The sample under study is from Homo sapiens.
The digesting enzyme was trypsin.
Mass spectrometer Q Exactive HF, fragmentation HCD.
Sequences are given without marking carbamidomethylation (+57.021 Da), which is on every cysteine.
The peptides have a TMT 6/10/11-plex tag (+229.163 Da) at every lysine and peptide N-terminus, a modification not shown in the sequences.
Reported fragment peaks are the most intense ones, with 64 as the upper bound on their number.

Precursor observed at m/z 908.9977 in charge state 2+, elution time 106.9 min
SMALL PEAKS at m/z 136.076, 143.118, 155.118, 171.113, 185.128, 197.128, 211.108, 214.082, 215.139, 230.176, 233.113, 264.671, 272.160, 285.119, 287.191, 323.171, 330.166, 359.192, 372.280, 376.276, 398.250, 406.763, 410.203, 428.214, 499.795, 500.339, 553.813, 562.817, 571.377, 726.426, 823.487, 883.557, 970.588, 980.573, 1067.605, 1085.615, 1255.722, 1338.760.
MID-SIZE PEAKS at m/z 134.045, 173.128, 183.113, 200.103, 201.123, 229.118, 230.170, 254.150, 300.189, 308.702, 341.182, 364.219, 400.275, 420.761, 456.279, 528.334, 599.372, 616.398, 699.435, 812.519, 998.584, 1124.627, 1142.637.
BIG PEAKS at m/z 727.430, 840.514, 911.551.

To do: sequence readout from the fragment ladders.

Neutral mass 1815.981 Da (precursor m/z 908.9977, 2+).

For the b series, read from the N-terminus and start from a proton (1.007):
b1 287.191: +286.184 = G with the terminal +229.16
b2 400.275: +113.084 = L/I
b3 528.334: +128.059 = Q
b4 599.372: +71.038 = A
b5 727.430: +128.058 = Q
b6 840.514: +113.084 = L/I
b7 911.551: +71.037 = A
b8 998.584: +87.033 = S
b9 1085.615: +87.031 = S
b10 1142.637: +57.022 = G
b11 1255.722: +113.085 = L/I
MH+ minus water minus the last b ion: 543.26 = an unresolved gap

From these steps alone: GLQAQLASSGL<543.26>. Each L may be isoleucine.

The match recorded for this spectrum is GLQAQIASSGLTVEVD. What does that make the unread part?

- TVEVD: calculated 543.254, observed 543.26
Calculated mass 1815.978 Da; observed 1815.981 Da.

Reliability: secure
Fragment matches: y1 at 134.045; int. GL-CO at 143.118; int. GL at 171.113; int. TV-CO at 173.128; int. TV-H2O at 183.113; int. IA at 185.128; int. LT-H2O at 197.128; int. QA at 200.103; int. TV at 201.123; int. VE-H2O at 211.108; int. LT at 215.139; int. VE at 229.118; intact tag at 230.170; y2 at 233.113; int. IAS-H2O at 254.150; int. IAS at 272.160; b1 at 287.191; int. TVE at 330.166; int. IASS at 359.192; a2 at 372.280; b2 at 400.275; a3 at 500.339; b3 at 528.334; a4 at 571.377; b4 at 599.372; a5 at 699.435; b5 at 727.430; a6 at 812.519; b6-NH3 at 823.487; b6 at 840.514; a7 at 883.557; b7 at 911.551; a8 at 970.588; b8-H2O at 980.573; b8 at 998.584; b9-H2O at 1067.605; b9 at 1085.615; b10-H2O at 1124.627; b10 at 1142.637; b11 at 1255.722; b12-H2O at 1338.760